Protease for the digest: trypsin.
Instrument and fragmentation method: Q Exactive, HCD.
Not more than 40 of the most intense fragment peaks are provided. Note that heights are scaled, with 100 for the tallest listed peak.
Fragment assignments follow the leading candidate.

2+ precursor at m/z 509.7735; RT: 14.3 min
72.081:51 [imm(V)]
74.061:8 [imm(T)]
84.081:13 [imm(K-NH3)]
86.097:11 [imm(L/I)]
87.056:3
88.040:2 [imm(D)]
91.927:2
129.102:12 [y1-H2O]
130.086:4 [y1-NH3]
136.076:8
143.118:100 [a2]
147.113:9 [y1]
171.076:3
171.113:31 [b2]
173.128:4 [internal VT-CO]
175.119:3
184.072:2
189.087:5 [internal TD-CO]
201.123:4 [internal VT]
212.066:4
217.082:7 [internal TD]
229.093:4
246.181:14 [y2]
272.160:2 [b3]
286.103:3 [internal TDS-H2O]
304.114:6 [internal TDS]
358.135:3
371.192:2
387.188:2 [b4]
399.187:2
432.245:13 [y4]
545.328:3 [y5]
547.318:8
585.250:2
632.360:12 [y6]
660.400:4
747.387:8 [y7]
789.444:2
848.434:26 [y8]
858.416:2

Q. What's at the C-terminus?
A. Lysine, i.e. K.

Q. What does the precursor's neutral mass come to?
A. (m/z − 1.00728) × 2 = 1017.532 Da.

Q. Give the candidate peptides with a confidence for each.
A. {"AVTDSIGEVK": 0.99}

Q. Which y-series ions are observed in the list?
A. y1, y2, y4, y5, y6, y7 and y8.

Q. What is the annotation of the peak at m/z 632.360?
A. For m/z 632.360, the assignment is y6: the last 6 residues (SIGEVK), charge 1+.